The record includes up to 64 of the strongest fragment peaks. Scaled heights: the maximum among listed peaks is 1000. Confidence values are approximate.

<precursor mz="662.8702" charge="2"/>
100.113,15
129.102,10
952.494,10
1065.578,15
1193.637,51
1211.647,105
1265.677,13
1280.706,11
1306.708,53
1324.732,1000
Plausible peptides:
#1 RPREPTNTIQI 90%
Mods: none
Formula: C56H97N19O18
Error: -0.0 ppm
Matched intensity: 84%
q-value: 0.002
Taxon: Homo sapiens
Stretches of unproven order: R1-T8
Peak annotations:
b8	952.494
b9	1065.578
b10	1193.637
precursor	1324.732

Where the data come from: The sample material stems from Homo sapiens. Conditions of this sample: material: lung tumor tissue; clinical group: non-small cell lung carcinoma; extract: MHC class I immunoprecipitation (W6/32), eluted peptides. The samples were not digested with a protease. The mass spectrometer used for acquisition was orbitrap.